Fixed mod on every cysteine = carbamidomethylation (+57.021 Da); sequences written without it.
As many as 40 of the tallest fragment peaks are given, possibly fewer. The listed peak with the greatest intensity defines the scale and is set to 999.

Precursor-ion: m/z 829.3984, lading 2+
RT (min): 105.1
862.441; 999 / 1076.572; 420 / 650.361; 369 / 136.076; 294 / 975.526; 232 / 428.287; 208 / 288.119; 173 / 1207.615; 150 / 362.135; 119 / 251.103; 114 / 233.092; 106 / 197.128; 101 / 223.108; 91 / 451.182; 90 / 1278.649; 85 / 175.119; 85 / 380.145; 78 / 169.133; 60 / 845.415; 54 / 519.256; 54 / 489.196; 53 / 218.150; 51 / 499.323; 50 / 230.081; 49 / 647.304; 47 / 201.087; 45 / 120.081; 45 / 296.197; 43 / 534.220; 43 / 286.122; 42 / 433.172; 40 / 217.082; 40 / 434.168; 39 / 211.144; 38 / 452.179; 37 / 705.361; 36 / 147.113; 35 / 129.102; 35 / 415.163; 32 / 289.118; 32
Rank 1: YSEAMTLPDSFIQR
Probability: 99%
Calculated mass: 1656.7818 Da
Matched intensity: 78%
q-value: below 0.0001
Order taken from the database: Y1-S2, P8-D9, S10-Q13
Labelled peaks: [(120.081, "imm. F"), (136.076, "imm. Y"), (175.119, "y1"), (201.087, "internal-EA"), (211.144, "internal-LP"), (217.082, "internal-SE"), (223.108, "a2"), (233.092, "b2-H2O"), (251.103, "b2"), (288.119, "internal-SEA"), (362.135, "b3-H2O"), (380.145, "b3"), (433.172, "b4-H2O"), (451.182, "b4"), (650.361, "y5"), (845.415, "y7-NH3"), (862.441, "y7"), (975.526, "y8"), (1076.572, "y9"), (1207.615, "y10"), (1278.649, "y11")]

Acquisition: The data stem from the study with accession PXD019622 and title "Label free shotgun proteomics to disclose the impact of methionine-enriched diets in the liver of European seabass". Species of origin: Dicentrarchus labrax. Recorded for this sample: material: liver; time: 85 days of feeding. The digesting enzyme was trypsin. For these measurements the instrument was Q Exactive.